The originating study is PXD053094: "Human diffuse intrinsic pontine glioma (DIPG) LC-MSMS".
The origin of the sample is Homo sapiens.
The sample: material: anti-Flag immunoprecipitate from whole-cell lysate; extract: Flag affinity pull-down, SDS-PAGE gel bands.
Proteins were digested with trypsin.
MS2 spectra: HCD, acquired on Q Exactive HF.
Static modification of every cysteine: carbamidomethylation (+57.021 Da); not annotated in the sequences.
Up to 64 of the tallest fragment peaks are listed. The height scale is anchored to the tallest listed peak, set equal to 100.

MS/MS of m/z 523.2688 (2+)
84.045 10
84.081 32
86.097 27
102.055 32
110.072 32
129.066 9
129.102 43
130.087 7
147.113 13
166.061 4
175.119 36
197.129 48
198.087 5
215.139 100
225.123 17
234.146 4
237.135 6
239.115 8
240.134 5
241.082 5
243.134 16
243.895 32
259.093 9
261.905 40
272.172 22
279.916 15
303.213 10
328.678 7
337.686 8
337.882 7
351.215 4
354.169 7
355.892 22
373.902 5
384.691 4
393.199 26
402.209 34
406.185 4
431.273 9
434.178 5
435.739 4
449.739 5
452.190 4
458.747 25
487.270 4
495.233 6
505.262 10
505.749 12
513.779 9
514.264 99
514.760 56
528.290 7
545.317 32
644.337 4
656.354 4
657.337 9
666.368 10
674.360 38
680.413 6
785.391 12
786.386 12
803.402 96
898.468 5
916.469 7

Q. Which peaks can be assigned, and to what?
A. 84.045: imm(E-H2O) | 84.081: imm(K-NH3) | 86.097: imm(L/I) | 102.055: a1 | 175.119: y1 | 215.139: a2 | 225.123: b2-H2O | 241.082: int EE-H2O | 243.134: b2 | 259.093: int EE | 303.213: y2 | 328.678: y5-H2O²⁺ | 337.686: y5²⁺ | 354.169: b3-H2O | 393.199: y6-H2O²⁺ | 402.209: y6²⁺ | 431.273: y3 | 449.739: y7-H2O²⁺ | 458.747: y7²⁺ | 514.264: parent-H2O²⁺ | 514.760: parent-NH3²⁺ | 528.290: y4-NH3 | 545.317: y4 | 656.354: y5-H2O | 657.337: y5-NH3 | 674.360: y5 | 785.391: y6-H2O | 803.402: y6 | 898.468: y7-H2O

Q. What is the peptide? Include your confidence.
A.
- EIEENQKR - high

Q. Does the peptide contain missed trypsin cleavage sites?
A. 1 skipped, after K7.